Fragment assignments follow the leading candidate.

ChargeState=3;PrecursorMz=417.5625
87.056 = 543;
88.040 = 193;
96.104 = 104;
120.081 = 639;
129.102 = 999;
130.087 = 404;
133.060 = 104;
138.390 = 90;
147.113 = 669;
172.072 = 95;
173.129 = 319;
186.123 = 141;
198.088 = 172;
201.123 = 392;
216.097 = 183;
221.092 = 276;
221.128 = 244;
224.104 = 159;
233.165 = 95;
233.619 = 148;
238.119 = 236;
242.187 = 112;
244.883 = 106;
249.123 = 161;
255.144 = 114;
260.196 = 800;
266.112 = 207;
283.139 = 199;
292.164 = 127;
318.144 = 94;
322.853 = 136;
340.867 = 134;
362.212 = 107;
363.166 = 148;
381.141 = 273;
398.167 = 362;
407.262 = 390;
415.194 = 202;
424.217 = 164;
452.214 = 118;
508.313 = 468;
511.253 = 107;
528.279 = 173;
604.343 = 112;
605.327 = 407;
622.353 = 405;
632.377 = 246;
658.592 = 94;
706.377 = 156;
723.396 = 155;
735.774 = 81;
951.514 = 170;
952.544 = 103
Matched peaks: 87.06 is a1; 88.04 is D immonium; 120.08 is F immonium; 129.10 is y1-H2O; 130.09 is y1-NH3; 147.11 is y1; 172.07 is b2; 186.12 is int(GK); 198.09 is int(TN-H2O); 216.10 is int(TN); 221.13 is int(TF-CO); 242.19 is y2-H2O; 249.12 is int(TF); 260.20 is y2; 283.14 is b3-NH3; 363.17 is int(NTF); 398.17 is b4-NH3; 407.26 is y3; 415.19 is b4; 508.31 is y4; 511.25 is b5-NH3; 528.28 is b5; 604.34 is y5-H2O; 605.33 is y5-NH3; 622.35 is y5; 706.38 is y6-NH3; 723.40 is y6; 951.51 is y8
First choice: NGKDLTNTFLK
Estimated confidence: secure, 99%
Alternatives: nothing close
Modifications: none | Chemical formula: C55H91N15O18 | Calculated mass: 1249.6667 Da | Error: -0.8 ppm | Intensity explained: 69% | Bonds covered: 9 of 10 | Source protein: linoleate 8R-lipoxygenase (ASPBRDRAFT_127895, A0A1L9UH05) | Organism: Aspergillus brasiliensis | Precursor neutral mass: 1249.666 Da | Order not shown by the fragments: N1-G2

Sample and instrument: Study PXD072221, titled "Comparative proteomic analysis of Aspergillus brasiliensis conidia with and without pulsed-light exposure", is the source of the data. The sample material stems from Aspergillus brasiliensis CBS 101740. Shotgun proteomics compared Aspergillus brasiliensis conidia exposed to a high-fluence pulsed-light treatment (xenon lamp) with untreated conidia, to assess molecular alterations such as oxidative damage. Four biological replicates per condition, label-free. Experimental condition: strain: CBS 101740; material: conidia; treatment: untreated control; dose: 0 J/cm2. The sample was digested using trypsin. Measured on Q Exactive HF.